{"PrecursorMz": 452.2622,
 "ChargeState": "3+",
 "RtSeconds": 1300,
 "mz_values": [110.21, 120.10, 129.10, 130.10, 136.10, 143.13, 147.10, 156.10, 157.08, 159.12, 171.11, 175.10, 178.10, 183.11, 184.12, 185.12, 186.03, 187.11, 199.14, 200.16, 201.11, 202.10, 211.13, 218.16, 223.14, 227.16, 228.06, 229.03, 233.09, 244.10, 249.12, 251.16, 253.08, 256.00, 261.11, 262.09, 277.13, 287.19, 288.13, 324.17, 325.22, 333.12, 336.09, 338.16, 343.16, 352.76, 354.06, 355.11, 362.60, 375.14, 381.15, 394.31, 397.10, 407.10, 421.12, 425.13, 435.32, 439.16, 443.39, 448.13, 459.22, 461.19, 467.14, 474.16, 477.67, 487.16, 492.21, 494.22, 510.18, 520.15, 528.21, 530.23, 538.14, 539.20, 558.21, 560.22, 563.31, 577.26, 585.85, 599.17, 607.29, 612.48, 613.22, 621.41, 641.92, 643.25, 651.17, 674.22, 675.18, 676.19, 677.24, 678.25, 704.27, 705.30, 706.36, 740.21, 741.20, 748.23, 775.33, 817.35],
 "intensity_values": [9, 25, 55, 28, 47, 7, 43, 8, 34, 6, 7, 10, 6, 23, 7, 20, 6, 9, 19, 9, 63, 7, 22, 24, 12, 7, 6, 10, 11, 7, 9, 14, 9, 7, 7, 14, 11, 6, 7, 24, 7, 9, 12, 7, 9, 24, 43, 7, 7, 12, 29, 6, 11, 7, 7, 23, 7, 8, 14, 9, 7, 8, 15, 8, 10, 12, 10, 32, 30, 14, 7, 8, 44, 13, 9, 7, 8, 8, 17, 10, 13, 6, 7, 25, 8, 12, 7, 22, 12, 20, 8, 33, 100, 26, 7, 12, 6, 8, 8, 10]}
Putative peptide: LATDHIPILYAK
P(correct): 99%
Other possibilities: n/a
Error: -0.6 ppm; Matched intensity: 43%; Protein: glutamine--fructose-6-phosphate transaminase (isomerizing) (Gfat2, Q9VAW3); Protein positions: 212-223; Protein's organism: Drosophila melanogaster; Residues the ladder does not order: T3-D4
Identified fragments: {"129.10": "y1-H2O", "136.10": "immonium Y", "147.10": "y1", "157.08": "a2", "185.12": "b2", "201.11": "y2-NH3 or b4^2", "218.16": "y2", "352.76": "y6^2", "381.15": "y3", "477.67": "y8^2", "494.22": "y4", "510.18": "a5", "520.15": "b5-H2O", "538.14": "b5", "539.20": "b5 M+1", "585.85": "y10^2", "607.29": "y5", "621.41": "y11^2", "704.27": "y6", "705.30": "y6 M+1"}

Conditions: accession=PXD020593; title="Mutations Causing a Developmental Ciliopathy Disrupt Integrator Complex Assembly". The study's record names Drosophila melanogaster and Homo sapiens. The study identifies INTS13 germline variants in families with an oral-facial-digital ciliopathy and tests how they affect Integrator complex assembly. These runs are affinity pull-downs from nuclear extracts of S2 cells expressing tagged wild-type INTS13, the two patient-derived INTS13 variants, or INTS15, compared with control pull-downs, to identify co-purifying Integrator subunits. enzyme=trypsin. Which instrument? Orbitrap Fusion. Fragments were measured at unit resolution, so match them within 0.5 m/z.